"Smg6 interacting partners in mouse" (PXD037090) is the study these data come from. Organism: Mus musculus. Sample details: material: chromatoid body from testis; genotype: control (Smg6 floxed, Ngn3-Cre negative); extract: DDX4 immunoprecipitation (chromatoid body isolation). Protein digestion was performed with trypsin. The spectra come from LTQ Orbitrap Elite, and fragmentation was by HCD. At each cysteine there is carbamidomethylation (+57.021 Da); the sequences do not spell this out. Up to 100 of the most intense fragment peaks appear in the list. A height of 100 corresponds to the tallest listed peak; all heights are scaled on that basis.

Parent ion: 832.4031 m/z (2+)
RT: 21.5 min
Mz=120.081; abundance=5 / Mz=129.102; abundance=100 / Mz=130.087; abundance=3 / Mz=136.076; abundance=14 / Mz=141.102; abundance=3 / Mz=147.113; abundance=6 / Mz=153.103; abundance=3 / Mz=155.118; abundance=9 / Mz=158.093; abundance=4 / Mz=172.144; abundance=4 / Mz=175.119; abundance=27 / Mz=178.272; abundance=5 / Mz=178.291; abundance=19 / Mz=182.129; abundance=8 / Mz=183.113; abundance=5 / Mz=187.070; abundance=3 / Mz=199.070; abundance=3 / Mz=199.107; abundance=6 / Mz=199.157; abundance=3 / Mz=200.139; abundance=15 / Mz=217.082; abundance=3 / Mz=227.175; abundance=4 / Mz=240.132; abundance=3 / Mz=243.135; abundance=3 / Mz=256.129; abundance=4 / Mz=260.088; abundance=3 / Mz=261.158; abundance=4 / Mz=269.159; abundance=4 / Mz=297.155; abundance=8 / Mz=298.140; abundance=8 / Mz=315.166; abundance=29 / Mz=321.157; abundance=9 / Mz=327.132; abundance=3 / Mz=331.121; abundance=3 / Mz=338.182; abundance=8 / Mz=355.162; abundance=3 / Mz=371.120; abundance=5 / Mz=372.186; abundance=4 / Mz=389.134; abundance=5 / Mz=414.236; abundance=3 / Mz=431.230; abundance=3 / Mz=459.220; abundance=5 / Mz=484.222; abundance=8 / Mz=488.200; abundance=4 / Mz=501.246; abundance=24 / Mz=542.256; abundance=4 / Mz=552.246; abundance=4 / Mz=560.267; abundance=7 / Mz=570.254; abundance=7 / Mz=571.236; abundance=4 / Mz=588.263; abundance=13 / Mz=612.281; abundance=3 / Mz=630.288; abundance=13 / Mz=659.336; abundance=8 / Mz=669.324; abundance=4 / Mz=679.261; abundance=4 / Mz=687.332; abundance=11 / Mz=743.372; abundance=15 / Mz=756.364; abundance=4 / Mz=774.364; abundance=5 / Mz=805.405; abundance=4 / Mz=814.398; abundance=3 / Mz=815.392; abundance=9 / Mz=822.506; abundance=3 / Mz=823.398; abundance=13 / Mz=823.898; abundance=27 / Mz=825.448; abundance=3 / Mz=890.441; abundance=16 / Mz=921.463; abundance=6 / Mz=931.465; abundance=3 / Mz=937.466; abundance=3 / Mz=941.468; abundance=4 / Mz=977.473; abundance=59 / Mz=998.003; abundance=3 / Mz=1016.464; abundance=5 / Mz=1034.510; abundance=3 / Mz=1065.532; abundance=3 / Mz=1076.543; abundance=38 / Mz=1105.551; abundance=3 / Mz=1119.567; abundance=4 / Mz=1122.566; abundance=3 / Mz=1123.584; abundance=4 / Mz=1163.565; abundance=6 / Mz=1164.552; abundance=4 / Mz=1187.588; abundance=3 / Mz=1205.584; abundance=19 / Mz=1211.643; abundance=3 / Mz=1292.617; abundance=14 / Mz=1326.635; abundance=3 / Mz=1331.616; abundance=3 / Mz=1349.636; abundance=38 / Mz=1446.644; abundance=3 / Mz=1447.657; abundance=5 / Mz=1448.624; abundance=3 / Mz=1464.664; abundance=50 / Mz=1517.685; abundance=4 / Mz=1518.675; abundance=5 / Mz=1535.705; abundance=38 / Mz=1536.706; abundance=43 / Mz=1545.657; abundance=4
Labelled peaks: {"175.12": "y1", "338.18": "y2", "501.25": "y3", "630.29": "y4", "743.37": "y5", "890.44": "y6", "977.47": "y7", "1076.54": "y8", "1205.58": "y9", "1292.62": "y10", "1349.64": "y11", "1464.66": "y12", "1535.71": "y13", "200.14": "b2", "315.17": "b3", "372.19": "b4", "459.22": "b5", "588.26": "b6", "687.33": "b7", "774.36": "b8", "1034.51": "b10", "1163.57": "b11", "158.09": "y1-NH3", "321.16": "y2-NH3", "484.22": "y3-NH3", "612.28": "y4-H2O", "1331.62": "y11-H2O", "1446.64": "y12-H2O", "1517.69": "y13-H2O", "1518.68": "y13-NH3", "182.13": "b2-H2O", "183.11": "b2-NH3", "297.16": "b3-H2O", "298.14": "b3-NH3", "355.16": "b4-NH3", "570.25": "b6-H2O", "571.24": "b6-NH3", "669.32": "b7-H2O", "172.14": "a2", "560.27": "a6", "659.34": "a7", "823.40": "p-H2O²⁺", "187.07": "AD internal", "199.07": "SE-H2O internal", "217.08": "SE internal", "243.14": "LE internal", "260.09": "DGS internal", "261.16": "FL internal", "327.13": "YY internal", "120.08": "imm(F)", "136.08": "imm(Y)", "1536.71": "y13 13C"}
Shortlist: {"KADGSEVSFLEYYR": 0.99}
Mods: none; Chemical formula: C75H110N18O25; Calculated mass: 1662.7890 Da; Mass error: +1.6 ppm; Bonds covered: 13 of 13; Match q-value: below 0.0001; Protein match: Piwi-like protein 1 (Piwil1, Q9JMB7); Residues: 335-348; Measured neutral mass: 1662.792 Da; Residues whose order the peaks leave open: none